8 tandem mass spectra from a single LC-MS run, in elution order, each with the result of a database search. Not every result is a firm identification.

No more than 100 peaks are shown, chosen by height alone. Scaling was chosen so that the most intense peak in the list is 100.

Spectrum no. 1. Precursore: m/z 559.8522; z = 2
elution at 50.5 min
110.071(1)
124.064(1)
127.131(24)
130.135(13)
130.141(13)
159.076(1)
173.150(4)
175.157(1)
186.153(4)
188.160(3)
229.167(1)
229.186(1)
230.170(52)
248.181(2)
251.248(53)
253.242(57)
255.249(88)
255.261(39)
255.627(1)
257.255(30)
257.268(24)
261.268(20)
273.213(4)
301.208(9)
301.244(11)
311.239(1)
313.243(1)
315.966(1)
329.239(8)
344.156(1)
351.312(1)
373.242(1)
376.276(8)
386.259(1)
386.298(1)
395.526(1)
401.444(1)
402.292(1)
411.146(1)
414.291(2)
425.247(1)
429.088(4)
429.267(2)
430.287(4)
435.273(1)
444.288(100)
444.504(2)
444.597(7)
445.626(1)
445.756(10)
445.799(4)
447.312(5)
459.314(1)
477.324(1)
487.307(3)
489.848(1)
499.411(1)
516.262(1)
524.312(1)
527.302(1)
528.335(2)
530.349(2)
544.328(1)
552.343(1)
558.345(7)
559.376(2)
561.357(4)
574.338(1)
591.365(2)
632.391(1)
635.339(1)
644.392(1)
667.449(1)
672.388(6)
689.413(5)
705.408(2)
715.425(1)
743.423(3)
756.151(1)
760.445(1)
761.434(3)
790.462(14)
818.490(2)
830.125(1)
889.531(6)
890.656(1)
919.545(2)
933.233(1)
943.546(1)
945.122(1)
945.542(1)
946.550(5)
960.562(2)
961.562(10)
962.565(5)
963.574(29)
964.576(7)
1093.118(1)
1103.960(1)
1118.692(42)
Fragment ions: [(376.276, "y1+"), (447.312, "y2+"), (632.391, "y4+"), (689.413, "y5+"), (790.462, "y6+"), (329.239, "b1+"), (430.287, "b2+"), (487.307, "b3+"), (672.388, "b5+"), (743.423, "b6+"), (544.328, "y3-NH3+"), (301.244, "a1+"), (402.292, "a2+"), (459.314, "a3+"), (644.392, "a5+"), (715.425, "a6+"), (1118.692, "precursor+"), (230.170, "whole tag"), (127.131, "reporter ion"), (130.135, "reporter ion"), (130.141, "reporter ion")]
ID: (+229.16)-VTGANAK(+229.16)
Match confidence: fair

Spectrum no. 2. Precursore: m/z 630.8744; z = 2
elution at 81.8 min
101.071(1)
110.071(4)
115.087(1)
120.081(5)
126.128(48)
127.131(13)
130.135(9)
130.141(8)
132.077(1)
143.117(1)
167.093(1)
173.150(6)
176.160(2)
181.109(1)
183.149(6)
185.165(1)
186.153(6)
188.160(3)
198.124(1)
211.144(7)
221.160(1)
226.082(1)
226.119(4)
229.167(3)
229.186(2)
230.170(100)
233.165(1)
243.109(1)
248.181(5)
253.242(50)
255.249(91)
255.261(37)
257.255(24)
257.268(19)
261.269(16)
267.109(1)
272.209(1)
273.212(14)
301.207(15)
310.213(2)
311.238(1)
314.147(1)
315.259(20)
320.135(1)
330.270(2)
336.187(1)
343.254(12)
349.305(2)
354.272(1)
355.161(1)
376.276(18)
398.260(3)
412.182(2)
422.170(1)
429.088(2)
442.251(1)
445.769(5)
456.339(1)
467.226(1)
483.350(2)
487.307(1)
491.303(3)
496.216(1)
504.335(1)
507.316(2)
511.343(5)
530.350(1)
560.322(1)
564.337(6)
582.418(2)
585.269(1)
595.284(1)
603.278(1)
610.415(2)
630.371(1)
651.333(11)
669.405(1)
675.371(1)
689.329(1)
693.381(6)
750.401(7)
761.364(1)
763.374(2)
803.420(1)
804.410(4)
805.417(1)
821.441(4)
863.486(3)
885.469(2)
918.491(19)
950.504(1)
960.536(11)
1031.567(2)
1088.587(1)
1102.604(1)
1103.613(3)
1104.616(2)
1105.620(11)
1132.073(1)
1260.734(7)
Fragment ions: [(376.276, "y1+"), (507.316, "y2+"), (564.337, "y3+"), (693.381, "y4+"), (821.441, "y5+"), (918.491, "y6+"), (343.254, "b1+"), (885.469, "b6+"), (675.371, "y4-H2O+"), (804.410, "y5-NH3+"), (315.259, "a1+"), (1260.734, "precursor+"), (101.071, "immonium Q"), (230.170, "whole tag"), (126.128, "reporter ion"), (127.131, "reporter ion"), (130.135, "reporter ion"), (130.141, "reporter ion"), (805.417, "y5-NH3+ 13C")]
ID: (+229.16)-IPQEGMK(+229.16)
Match confidence: good

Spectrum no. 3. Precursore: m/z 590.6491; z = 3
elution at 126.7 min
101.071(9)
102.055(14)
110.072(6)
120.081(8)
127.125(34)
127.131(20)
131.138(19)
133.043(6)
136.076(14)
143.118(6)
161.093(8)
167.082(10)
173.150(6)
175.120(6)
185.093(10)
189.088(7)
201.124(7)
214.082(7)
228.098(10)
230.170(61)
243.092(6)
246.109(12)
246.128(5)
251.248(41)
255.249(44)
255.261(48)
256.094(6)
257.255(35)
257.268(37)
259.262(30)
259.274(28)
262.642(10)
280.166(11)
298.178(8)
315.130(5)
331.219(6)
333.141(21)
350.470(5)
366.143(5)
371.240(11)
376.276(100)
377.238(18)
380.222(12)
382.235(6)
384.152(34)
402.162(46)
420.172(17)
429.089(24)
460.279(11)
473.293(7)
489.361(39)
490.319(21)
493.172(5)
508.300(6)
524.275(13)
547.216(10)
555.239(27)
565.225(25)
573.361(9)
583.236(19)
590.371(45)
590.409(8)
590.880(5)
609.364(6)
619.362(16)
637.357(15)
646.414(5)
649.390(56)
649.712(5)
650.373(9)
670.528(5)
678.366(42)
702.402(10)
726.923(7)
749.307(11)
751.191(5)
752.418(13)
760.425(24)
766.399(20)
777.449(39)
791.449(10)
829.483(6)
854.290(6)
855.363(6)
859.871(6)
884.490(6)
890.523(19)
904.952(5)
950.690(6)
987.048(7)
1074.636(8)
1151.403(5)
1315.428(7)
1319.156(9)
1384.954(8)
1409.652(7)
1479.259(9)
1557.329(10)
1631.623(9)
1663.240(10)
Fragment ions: no ion series assigned
ID: no confident match
Some peaks fit a peptide that may have been co-isolated: (+229.16)-TFAEIVEPFHPVR [z=3] - y1+ 175.120, y3+ 371.240, y4+ 508.300, b4+ 678.366, y6+ 752.418, b5+ 791.449, b6+ 890.523

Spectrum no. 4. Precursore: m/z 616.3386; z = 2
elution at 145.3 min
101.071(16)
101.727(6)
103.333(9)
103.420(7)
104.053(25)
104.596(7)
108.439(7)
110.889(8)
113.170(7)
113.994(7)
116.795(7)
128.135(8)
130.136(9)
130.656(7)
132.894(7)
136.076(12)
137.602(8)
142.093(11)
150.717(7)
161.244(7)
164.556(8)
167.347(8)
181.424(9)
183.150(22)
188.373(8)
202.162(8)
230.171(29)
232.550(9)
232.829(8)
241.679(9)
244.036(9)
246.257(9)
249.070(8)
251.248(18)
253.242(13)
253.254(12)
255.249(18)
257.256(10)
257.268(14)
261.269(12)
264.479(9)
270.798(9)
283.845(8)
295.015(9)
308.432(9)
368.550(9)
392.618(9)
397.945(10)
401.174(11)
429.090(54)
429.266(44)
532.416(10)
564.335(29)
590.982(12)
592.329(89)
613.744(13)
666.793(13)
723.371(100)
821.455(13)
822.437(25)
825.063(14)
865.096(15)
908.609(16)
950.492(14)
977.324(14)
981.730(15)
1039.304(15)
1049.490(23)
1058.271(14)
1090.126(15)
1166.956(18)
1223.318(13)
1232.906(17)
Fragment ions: no ion series assigned
ID: no reliable match

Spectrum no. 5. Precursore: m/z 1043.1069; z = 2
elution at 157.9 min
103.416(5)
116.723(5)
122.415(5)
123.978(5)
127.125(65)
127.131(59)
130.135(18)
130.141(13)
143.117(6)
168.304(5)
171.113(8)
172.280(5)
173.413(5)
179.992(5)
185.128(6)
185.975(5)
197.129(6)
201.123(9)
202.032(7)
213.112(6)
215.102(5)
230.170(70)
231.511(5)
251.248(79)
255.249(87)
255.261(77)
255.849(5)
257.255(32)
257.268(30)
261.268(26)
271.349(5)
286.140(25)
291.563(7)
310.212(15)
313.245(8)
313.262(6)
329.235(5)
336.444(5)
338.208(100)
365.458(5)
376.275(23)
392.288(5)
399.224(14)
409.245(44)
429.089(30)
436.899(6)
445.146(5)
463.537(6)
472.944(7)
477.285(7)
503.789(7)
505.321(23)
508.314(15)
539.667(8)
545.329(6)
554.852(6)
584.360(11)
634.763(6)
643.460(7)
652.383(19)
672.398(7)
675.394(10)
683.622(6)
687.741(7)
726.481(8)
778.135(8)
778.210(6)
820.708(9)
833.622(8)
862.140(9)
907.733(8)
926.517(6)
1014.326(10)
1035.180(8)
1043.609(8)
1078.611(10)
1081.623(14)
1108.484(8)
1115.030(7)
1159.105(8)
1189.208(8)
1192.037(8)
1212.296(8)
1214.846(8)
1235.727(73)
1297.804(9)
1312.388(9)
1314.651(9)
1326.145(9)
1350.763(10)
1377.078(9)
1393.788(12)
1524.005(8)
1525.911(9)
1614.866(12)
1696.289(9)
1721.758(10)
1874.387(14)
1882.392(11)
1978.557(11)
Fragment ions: no ion series assigned
ID: none found

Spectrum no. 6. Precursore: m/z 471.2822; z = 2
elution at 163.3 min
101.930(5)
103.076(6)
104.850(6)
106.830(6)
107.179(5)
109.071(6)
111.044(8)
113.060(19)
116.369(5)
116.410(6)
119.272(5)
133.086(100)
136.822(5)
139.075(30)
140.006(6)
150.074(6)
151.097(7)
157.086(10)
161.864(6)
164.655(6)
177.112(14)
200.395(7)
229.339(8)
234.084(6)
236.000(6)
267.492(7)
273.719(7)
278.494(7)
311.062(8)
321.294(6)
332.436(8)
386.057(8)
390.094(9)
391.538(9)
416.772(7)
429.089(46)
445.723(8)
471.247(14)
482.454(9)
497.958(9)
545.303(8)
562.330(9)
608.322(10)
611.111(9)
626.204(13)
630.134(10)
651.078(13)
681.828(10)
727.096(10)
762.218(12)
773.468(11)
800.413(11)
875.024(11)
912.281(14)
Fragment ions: no ion series assigned
ID: unassigned

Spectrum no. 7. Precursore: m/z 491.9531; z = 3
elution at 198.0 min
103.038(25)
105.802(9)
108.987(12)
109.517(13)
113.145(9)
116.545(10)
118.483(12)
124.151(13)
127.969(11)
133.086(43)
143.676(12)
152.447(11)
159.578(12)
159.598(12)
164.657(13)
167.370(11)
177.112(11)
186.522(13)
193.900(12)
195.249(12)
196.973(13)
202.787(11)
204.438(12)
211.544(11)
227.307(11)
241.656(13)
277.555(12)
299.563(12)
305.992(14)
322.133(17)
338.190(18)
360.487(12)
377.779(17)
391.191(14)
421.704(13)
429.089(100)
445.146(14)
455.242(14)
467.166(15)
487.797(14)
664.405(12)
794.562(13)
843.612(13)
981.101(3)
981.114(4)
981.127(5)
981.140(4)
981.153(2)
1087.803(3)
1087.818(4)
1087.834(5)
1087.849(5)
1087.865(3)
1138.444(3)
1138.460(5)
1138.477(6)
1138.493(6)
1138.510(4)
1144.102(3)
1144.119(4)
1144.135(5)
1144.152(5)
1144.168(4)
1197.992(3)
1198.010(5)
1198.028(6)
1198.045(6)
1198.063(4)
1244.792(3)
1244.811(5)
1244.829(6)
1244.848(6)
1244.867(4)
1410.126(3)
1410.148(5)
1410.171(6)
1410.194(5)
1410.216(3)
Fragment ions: no ion series assigned
ID: no confident match

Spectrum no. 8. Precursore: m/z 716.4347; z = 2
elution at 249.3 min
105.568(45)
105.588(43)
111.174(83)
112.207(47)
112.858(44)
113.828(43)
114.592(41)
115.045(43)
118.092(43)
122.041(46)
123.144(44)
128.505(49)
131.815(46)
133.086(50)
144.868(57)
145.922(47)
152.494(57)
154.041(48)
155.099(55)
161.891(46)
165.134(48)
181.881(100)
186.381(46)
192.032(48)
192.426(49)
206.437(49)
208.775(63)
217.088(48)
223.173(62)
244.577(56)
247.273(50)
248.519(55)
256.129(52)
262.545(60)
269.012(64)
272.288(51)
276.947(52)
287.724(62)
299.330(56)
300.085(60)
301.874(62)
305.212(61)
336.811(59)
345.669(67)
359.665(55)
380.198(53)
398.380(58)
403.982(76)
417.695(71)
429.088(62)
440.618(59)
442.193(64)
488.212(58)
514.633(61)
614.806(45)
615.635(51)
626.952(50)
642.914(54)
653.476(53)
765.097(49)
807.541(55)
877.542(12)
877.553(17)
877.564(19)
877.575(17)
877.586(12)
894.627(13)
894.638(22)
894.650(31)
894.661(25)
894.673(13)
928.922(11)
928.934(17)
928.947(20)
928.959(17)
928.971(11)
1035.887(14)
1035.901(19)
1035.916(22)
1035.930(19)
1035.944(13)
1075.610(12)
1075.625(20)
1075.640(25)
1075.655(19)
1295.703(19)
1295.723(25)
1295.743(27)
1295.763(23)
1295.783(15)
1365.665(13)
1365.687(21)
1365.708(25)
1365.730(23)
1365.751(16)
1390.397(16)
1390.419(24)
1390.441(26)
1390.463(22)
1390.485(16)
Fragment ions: no ion series assigned
ID: unidentified

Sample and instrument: Sample from Cyprinodon variegatus. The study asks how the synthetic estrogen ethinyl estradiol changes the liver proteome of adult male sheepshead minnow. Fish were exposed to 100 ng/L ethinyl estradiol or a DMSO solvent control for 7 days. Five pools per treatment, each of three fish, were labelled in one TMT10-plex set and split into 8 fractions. Conditions of this sample: run type: fraction series; material: liver; sex: male; TMT mix: 5 ethinyl estradiol 100 ng/L pools and 5 solvent control (DMSO) pools; time: 7 days exposure. Cleaved with trypsin. MS instrument: LTQ Orbitrap Elite.